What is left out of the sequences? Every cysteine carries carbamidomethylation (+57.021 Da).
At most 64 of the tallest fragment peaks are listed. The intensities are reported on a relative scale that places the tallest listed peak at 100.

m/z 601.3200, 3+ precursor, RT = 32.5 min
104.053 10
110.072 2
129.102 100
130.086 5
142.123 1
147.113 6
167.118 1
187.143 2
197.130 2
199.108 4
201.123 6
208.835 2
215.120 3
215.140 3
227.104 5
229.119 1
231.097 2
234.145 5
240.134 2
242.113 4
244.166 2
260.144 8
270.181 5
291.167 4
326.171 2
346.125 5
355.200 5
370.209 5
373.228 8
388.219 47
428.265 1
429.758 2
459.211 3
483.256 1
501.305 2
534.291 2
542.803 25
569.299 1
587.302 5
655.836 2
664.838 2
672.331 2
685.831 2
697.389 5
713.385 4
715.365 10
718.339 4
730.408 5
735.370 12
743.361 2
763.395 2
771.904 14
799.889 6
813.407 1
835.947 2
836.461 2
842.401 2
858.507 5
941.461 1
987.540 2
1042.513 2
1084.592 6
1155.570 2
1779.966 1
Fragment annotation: 147.113 = y1 +K | 234.145 = y2 +S | 291.167 = y3 +G | 388.219 = y4 +P | 501.305 = y5 +L | 730.408 = y7 +QT | 858.507 = y8 +K | 429.758 = y8++ | 987.540 = y9 +E | 1084.592 = y10 +P | 542.803 = y10++ | 664.838 = y12++ +ED | 715.365 = y13++ +T | 771.904 = y14++ +L | 835.947 = y15++ +K | 260.144 = b2 +MK | 373.228 = b3 +L | 718.339 = b6 +TED | 129.102 = y1-H2O | 130.086 = y1-NH3 | 370.209 = y4-H2O | 713.385 = y7-NH3 | 534.291 = y10-NH3++ | 655.836 = y12-H2O++ | 763.395 = y14-NH3++ | 187.143 = LT-CO internal | 197.130 = LT-H2O internal | 199.108 = PE-CO internal | 215.140 = LT internal | 227.104 = PE internal | 231.097 = TE internal | 242.113 = PGS internal | 346.125 = TED internal | 355.200 = PEK internal | 459.211 = LTED internal | 483.256 = PEKQ internal | 697.389 = PEKQTL internal | 104.053 = immonium M
Candidates, best first:
- MKLTEDPEKQTLPGSK, 99%
Molecular formula: C77H132N20O27S
Calculated monoisotopic mass: 1800.9292 Da
Precursor mass error: +5.0 ppm
Explained intensity: 82%
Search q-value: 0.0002
Protein's organism: Homo sapiens
Neutral mass: 1800.938 Da
Order not shown by the fragments: E5-D6, Q10-T11

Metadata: The sample analysed here came from Homo sapiens. Experimental condition: run type: fraction series; material: kidney cortex biopsy, pooled; fraction: gel slice 13. The sample was digested using trypsin. Instrument for these spectra: Q Exactive HF.